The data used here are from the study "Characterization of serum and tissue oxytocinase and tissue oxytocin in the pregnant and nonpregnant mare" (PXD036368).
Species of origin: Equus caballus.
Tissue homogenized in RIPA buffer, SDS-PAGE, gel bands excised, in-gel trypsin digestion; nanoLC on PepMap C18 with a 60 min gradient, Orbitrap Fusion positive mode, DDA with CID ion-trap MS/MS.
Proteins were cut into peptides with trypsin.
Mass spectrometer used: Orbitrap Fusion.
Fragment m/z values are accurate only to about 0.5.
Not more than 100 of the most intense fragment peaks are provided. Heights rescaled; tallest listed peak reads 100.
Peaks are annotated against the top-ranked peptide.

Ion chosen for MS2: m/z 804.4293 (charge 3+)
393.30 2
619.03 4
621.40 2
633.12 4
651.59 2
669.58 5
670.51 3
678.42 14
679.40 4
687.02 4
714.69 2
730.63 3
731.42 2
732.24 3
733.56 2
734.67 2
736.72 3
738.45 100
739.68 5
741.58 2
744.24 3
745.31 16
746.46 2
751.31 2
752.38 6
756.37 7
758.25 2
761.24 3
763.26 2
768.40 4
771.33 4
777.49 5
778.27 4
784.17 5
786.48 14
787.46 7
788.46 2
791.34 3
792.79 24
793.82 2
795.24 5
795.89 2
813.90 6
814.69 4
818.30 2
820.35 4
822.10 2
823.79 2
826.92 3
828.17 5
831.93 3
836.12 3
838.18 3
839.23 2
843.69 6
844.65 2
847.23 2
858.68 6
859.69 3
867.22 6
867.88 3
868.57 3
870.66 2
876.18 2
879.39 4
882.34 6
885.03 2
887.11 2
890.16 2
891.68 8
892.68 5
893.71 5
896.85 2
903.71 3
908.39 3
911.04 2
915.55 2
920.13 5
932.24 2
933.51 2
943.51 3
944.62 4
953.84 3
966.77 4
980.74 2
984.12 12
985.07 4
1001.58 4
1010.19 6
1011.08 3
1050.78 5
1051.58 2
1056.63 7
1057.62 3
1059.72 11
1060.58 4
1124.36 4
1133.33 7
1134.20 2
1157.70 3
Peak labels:
393.30	y3
621.40	y5
943.51	b9
1056.63	b10
1157.70	b11
1059.72	b20++
678.42	y6 or y12++
1057.62	b10 13C
Potential peptides: {"SVTELKGDIITNTM[Oxidation]TLGDIVFK": "99%"}
Modified residues: oxidation on M14
Molecular formula: C106H179N25O36S
Calculated mass: 2410.2665 Da
Cleavages seen: 6 of 21
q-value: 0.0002
Protein's organism: Equus caballus
Residues the ladder does not order: S1-I9, N12-G17, D18-I19, F21-K22